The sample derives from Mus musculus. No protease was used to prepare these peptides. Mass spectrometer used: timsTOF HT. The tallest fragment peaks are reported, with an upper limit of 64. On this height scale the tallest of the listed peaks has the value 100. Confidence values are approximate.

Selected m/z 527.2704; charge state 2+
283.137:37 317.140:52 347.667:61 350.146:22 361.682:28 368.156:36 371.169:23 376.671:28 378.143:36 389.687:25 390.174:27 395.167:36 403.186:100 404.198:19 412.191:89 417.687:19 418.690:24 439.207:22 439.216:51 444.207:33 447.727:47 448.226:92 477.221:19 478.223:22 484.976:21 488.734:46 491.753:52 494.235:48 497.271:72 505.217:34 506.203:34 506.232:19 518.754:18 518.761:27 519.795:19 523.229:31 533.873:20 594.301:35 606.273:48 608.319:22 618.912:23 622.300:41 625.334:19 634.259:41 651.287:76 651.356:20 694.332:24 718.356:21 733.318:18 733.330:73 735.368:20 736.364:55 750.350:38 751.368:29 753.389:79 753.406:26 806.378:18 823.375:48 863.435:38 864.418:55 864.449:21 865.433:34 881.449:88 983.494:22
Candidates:
- ATQQQHEVL, 99%
Molecular formula: C44H72N14O16 | Theoretical neutral mass: 1052.5251 Da | Precursor error: +1.1 ppm | Matched intensity: 40% | Bond coverage: 7 of 8 | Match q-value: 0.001 | Protein: Desmin (Des, P31001) | Neutral mass: 1052.526 Da | Residues the ladder does not order: V8-L9
Identified fragments:
283.137 37 b_3-H2O+
317.140 52 none
347.667 61 b_6++
350.146 22 none
361.682 28 none
368.156 36 none
371.169 23 none
376.671 28 none
378.143 36 none
389.687 25 none
390.174 27 none
395.167 36 internal-QHE
403.186 100 b_7-H2O++
404.198 19 none
412.191 89 b_7++
417.687 19 none
418.690 24 none
439.207 22 none
439.216 51 none
444.207 33 none
447.727 47 none
448.226 92 none
477.221 19 none
478.223 22 none
484.976 21 none
488.734 46 none
491.753 52 y_8++
494.235 48 internal-QHEV
497.271 72 y_4+
505.217 34 none
506.203 34 none
506.232 19 none
518.754 18 precursor-NH3++
518.761 27 none
519.795 19 none
523.229 31 internal-QQHE
533.873 20 none
594.301 35 none
606.273 48 none
608.319 22 none
618.912 23 none
622.300 41 none
625.334 19 y_5+
634.259 41 none
651.287 76 none
651.356 20 none
694.332 24 b_6+
718.356 21 none
733.318 18 none
733.330 73 none
735.368 20 y_6-H2O+
736.364 55 y_6-NH3+
750.350 38 none
751.368 29 none
753.389 79 y_6+
753.406 26 none
806.378 18 none
823.375 48 b_7+
863.435 38 y_7-H2O+
864.418 55 y_7-NH3+
864.449 21 none
865.433 34 none
881.449 88 y_7+
983.494 22 none